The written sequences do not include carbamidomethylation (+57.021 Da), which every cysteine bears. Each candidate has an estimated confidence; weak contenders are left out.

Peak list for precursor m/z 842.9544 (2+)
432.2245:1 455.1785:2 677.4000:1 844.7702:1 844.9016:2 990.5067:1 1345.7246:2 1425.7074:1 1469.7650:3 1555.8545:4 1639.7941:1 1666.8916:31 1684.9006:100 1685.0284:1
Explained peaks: 990.5067 [y8] | 1345.7246 [y11] | 1555.8545 [y13] | 1425.7074 [b12] | 677.4000 [b6-H2O] | 1684.9006 [precursor]
Likeliest peptide: EPLKNLNSCLQQLK (confidence 90%)
Mods: only the fixed ones
Molecular formula: C72H125N21O23S
Calculated monoisotopic mass: 1683.8978 Da
Precursor mass error: -2.1 ppm
Share of listed intensity explained: 72%
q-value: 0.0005
Measured neutral mass: 1683.894 Da

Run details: Source species: Homo sapiens. The sample: strain: Caco-2; material: cells. Proteins were digested with trypsin. Source instrument: Q Exactive. Multiply charged fragments may be listed at their singly charged m/z, since the data were charge-deconvoluted.